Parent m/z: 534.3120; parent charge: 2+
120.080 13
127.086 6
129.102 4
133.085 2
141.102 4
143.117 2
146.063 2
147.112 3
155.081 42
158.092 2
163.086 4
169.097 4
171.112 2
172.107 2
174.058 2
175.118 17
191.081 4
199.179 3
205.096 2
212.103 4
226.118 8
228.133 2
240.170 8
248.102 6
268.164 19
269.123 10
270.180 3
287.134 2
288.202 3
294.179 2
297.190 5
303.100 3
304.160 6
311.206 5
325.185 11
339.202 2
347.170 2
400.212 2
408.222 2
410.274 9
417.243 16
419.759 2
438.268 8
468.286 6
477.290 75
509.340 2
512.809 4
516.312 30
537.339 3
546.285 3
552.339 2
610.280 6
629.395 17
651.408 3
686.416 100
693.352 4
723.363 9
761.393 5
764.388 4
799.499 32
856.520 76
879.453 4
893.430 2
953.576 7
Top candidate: [+43.0058]-APGLGLVLER
Assignment confidence: 0.99
Other contenders: none in contention
PTMs: carbamylation on the N-terminus
Formula: C47H82N14O14
Calculated monoisotopic mass: 1066.6135 Da
Precursor error: -3.8 ppm
Explained intensity: 77%
Bonds covered: 9 of 9
Source protein: Pseudouridylate synthase 1 homolog (PUS1, Q9Y606)
Location: 328-337
Taxon: Homo sapiens
Measured neutral mass: 1066.609 Da
Interpreted peaks:
internal-PG-CO	127.086
internal-GL-CO	143.117
internal-PG	155.081
y1-NH3	158.092
internal-GL	171.112
y1	175.118
b2	212.103
internal-GLG	228.133
internal-PGL	268.164
b3	269.123
internal-GLV	270.180
y2-NH3	287.134
y2	304.160
internal-PGLG	325.185
y3	417.243
y8-H2O²⁺	419.759
internal-PGLGL	438.268
y9-H2O²⁺	468.286
y9²⁺	477.290
y4	516.312
internal-PGLGLV	537.339
y5	629.395
y6	686.416
y7	799.499
y8	856.520
y9	953.576

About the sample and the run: The sample derives from Homo sapiens. Proteins were subjected to digestion with trypsin. Fragmented by HCD.